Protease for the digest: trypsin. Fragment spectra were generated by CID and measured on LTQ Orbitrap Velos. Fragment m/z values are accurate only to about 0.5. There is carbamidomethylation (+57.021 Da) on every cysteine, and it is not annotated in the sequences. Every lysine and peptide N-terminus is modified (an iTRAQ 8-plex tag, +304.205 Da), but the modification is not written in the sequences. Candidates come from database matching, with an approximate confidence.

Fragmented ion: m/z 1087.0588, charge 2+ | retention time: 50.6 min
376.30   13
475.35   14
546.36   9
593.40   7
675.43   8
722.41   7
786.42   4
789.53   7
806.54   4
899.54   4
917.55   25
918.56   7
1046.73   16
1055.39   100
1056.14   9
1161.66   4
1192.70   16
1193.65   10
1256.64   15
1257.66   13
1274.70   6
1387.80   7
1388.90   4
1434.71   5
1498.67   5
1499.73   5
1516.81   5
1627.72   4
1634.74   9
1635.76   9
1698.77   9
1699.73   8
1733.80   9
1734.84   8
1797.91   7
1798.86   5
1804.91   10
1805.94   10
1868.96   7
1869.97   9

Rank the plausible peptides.
AVAENQPFLIEAM[Oxidation]TYR, 99%

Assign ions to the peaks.
b1 (376.30), b2 (475.35), b3 (546.36), b4 (675.43), y6 (786.42), b5 (789.53), b6 (917.55), b6 iso1 (918.56), b8 (1161.66), y10 (1256.64), b9 (1274.70), b10 (1387.80), b10 iso1 (1388.90), y12 (1498.67), b11-17 (1499.73), b11 (1516.81), y13 (1627.72), y14 (1698.77), y14 iso1 (1699.73), y15 (1797.91), y15 iso1 (1798.86)

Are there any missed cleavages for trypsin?
It has none.

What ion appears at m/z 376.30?
The peak at m/z 376.30 is assigned to b1, which represents the first residue (A), charge 1+.

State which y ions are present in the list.
y6, y10, y12, y13, y14 and y15.